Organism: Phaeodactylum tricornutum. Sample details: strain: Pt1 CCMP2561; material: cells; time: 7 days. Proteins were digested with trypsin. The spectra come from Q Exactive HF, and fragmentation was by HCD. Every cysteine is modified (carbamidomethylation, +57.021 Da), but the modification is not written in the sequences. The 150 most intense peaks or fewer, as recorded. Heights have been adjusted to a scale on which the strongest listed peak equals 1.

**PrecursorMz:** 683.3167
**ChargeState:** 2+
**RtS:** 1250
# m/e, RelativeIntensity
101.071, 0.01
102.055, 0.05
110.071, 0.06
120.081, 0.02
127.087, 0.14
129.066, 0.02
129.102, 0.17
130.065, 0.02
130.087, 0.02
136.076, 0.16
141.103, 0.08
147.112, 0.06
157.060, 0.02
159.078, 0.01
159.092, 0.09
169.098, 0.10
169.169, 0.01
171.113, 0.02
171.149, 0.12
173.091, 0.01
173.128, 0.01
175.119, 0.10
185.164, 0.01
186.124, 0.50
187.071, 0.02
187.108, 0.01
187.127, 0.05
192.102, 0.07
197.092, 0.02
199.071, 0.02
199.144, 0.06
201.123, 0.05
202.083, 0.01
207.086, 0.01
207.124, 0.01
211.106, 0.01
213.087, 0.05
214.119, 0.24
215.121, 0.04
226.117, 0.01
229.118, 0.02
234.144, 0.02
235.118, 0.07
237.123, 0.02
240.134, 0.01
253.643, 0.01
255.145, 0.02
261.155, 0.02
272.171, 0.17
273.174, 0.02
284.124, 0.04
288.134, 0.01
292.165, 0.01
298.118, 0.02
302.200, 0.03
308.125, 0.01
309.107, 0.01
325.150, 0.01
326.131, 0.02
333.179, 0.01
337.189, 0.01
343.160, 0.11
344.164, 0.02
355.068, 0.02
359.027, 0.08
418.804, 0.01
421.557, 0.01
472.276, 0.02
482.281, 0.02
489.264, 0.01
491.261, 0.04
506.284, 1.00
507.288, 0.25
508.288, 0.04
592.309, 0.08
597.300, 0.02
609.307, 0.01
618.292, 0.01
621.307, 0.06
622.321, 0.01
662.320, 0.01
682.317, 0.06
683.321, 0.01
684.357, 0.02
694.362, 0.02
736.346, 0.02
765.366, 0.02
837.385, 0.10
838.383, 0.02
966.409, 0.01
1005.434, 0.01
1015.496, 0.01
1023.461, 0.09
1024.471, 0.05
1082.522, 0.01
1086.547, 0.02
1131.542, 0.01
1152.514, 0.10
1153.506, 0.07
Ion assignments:
m/z 175.119: y1 +R
m/z 272.171: y2 +P
m/z 506.284: y4 +PH
m/z 621.307: y5 +D
m/z 736.346: y6 +D
m/z 837.385: y7 +T
m/z 1023.461: y8 +W
m/z 1152.514: y9 +E
m/z 214.119: b2 +NV
m/z 343.160: b3 +E
m/z 255.145: y2-NH3
m/z 489.264: y4-NH3
m/z 197.092: b2-NH3
m/z 325.150: b3-H2O
m/z 326.131: b3-NH3
m/z 186.124: a2
m/z 201.123: VE-CO internal
m/z 207.124: PH-CO internal
m/z 211.106: VE-H2O internal
m/z 213.087: DP internal
m/z 229.118: VE internal
m/z 235.118: PH internal
m/z 288.134: WT internal
m/z 102.055: immonium E
m/z 110.071: immonium H
m/z 159.092: immonium W
m/z 187.127: a2 isotope
m/z 215.121: b2 isotope
m/z 273.174: y2 isotope
m/z 344.164: b3 isotope
m/z 507.288: y4 isotope
m/z 508.288: y4 2nd isotope
m/z 838.383: y7 isotope
m/z 1024.471: y8 isotope
Best candidate: NVEWTDDPHPR
Assignment confidence: confident, 99%
Mods: none
Formula: C59H84N18O20
Share of listed intensity explained: 63%
Backbone bonds with an ion: 8 of 10
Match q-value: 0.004
Source protein: Multifunctional fusion protein (rbcS, Q9TK51)
Order taken from the database: N1-V2, P8-H9